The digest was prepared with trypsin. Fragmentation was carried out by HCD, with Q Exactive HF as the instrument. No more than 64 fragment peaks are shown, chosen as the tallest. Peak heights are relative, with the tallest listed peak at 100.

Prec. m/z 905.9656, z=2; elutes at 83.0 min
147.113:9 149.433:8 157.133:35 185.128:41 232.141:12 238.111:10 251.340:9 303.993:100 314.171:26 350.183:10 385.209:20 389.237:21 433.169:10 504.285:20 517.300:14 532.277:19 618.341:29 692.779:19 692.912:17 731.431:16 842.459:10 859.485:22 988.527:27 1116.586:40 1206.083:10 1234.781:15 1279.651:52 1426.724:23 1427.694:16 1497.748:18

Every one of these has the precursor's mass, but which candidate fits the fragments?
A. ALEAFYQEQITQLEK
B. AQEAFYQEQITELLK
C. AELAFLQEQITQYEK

A fits best. The counts of b and y ions that match are 15 for A, 1 for B and 7 for C.

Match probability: 99%
Ion assignments: 147.113 -> y(1), 389.237 -> y(3), 517.300 -> y(4), 618.341 -> y(5), 731.431 -> y(6), 859.485 -> y(7), 988.527 -> y(8), 1116.586 -> y(9), 1279.651 -> y(10), 1426.724 -> y(11), 1497.748 -> y(12), 185.128 -> b(2), 314.171 -> b(3), 385.209 -> b(4), 532.277 -> b(5), 842.459 -> y(7)-NH3, 157.133 -> a(2)